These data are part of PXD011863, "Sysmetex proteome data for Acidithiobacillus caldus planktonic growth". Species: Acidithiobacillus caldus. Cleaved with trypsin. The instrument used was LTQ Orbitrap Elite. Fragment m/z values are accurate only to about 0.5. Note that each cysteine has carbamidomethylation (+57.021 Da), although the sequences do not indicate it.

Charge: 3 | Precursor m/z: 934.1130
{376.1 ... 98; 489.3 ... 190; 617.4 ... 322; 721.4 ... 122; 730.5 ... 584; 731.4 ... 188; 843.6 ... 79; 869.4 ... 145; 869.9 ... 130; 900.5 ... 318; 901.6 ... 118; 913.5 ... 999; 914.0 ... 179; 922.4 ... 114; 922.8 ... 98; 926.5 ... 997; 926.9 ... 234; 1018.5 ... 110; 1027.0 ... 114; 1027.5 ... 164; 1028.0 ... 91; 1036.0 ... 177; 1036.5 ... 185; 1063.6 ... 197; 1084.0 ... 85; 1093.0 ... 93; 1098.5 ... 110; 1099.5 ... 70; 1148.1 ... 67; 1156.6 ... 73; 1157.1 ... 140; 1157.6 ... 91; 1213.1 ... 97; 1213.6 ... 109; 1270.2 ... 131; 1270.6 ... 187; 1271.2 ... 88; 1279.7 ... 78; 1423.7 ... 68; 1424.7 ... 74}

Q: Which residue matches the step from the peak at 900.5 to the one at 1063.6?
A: Observed 163.1, residue mass 163.1, matched to tyrosine (Y).

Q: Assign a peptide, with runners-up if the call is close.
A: NFNTQATNRNTDGSTDYGILQINSR (prob. 0.99)

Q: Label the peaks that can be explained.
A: 376.1: b3 or y3, 489.3: y4, 617.4: y5, 730.5: y6, 731.4: y6 isotope, 843.6: y7, 869.4: b16^2, 900.5: y8, 901.6: y8 isotope, 1027.0: b19-H2O^2, 1036.0: b19^2, 1063.6: y9, 1084.0: b20-NH3^2 or b20-H2O^2, 1093.0: b20^2, 1098.5: y20^2, 1156.6: b21^2, 1213.1: y22^2 or b22^2, 1270.2: y23^2 or b23^2, 1279.7: y11, 1423.7: y13, 1424.7: y13 isotope

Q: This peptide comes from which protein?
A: Lysozyme C (LYZ, P00698, Gallus gallus), residues 55 to 79.

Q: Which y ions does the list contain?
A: y4, y5, y6, y7, y8, y9, y11, y13 and y20.

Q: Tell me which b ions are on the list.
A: b16, b19, b20 and b21.